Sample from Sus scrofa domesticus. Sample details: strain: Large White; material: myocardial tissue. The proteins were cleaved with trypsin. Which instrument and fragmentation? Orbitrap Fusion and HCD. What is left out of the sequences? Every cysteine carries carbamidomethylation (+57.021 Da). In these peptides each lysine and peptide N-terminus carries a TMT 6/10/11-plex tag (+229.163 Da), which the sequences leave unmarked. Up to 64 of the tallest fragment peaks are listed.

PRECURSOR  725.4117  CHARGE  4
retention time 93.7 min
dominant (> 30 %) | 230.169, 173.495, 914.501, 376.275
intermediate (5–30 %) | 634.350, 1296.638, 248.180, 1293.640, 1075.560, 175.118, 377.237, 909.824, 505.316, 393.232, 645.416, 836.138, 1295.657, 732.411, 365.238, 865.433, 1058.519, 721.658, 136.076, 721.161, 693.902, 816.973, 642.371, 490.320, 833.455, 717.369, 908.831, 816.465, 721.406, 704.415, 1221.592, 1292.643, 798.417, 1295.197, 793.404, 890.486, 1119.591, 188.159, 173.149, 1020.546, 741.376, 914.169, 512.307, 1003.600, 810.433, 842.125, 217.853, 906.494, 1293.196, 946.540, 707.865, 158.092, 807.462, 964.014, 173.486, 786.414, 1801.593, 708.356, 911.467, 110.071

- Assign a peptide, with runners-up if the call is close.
  YSESVKDAQEKLEQAEK, 0.99

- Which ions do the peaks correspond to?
  136.076 imm Y, 230.169 intact tag, 365.238 a1, 376.275 y1, 393.232 b1, 505.316 y2, 634.350 b7^2, 704.415 y4, 721.161 parent-NH3^4, 721.406 parent-NH3^4 M+1, 721.658 parent-NH3^4 M+2, 732.411 b13^3, 798.417 b10^2, 807.462 y10-H2O^2, 816.465 y10^2, 816.973 y10^2 M+1, 833.455 y5, 836.138 y16^3, 946.540 y6